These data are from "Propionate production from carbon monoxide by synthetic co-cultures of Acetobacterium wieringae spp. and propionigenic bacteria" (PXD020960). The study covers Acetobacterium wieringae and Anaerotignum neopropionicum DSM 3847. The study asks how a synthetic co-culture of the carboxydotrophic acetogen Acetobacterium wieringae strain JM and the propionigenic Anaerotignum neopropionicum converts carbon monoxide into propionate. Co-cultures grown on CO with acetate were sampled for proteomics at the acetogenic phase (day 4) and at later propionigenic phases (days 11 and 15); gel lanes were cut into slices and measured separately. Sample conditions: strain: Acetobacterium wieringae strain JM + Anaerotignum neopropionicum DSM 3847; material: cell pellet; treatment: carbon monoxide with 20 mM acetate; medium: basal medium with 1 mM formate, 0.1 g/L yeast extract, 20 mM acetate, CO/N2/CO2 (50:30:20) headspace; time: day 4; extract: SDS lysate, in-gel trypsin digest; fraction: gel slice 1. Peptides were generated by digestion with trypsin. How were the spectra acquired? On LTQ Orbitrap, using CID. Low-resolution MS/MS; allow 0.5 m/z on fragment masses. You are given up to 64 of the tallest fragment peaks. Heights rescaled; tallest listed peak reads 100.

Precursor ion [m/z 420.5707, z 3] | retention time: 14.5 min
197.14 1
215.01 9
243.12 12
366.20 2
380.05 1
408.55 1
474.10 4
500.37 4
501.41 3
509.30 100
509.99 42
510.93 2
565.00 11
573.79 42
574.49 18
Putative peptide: IEADRLQTVSK [90%]
Modifications: none
Formula: C53H94N16O19
Calculated mass: 1258.6881 Da
Mass error: +1.7 ppm
Intensity explained: 72%
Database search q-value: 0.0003
Stretches of unproven order: D4-K11
Ions assigned: 215.01: a(2) or b(4)++, 243.12: b(2), 474.10: y(8)++, 500.37: y(9)-H2O++, 509.30: y(9)++, 565.00: y(10)-H2O++, 573.79: y(10)++